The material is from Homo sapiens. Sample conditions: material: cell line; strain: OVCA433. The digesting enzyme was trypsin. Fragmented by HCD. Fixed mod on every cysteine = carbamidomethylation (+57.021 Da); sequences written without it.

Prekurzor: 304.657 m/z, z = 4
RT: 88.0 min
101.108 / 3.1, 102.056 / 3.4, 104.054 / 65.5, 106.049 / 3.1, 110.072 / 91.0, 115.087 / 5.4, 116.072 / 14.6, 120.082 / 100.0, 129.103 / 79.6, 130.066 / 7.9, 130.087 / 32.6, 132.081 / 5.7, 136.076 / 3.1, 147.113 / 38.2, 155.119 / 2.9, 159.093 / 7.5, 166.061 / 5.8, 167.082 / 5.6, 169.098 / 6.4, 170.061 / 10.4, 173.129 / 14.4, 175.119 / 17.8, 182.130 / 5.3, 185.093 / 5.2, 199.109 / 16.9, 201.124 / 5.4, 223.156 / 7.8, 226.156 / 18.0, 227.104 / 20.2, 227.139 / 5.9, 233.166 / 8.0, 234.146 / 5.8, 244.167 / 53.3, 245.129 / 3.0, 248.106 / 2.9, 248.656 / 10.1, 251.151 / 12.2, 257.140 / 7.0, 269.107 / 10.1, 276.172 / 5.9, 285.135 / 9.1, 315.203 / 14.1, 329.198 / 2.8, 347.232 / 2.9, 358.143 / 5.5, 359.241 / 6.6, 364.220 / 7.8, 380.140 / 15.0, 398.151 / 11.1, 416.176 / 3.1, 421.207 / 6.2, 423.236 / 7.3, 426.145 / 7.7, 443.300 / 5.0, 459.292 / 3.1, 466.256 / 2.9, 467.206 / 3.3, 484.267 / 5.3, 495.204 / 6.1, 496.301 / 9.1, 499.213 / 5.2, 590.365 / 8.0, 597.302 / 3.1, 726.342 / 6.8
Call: MPEMHFKAPK
ID confidence: confident, 99%
Modified residues: none; From protein: Neuroblast differentiation-associated protein AHNAK (AHNAK, Q09666); Species: Homo sapiens; Observed mass: 1214.599 Da
Ions assigned: immonium K at 101.11, immonium E at 102.06, immonium M at 104.05, immonium H at 110.07, immonium F at 120.08, y1-H2O+ at 129.10, y1-NH3+ at 130.09, y1+ at 147.11, int(AP) at 169.10, int(PE-CO) at 199.11, y2-H2O+ at 226.16, int(PE) at 227.10, y2-NH3+ at 227.14, y2+ at 244.17, int(HF-CO) at 257.14, int(MH) at 269.11, int(FK) at 276.17, int(HF) at 285.14, y3+ at 315.20, b3+ at 358.14, y6++ at 364.22, int(EMH-H2O) at 380.14, int(EMH) at 398.15, int(MHF) at 416.18, y4+ at 443.30, int(HFKA) at 484.27, int(PEMH) at 495.20, y5+ at 590.37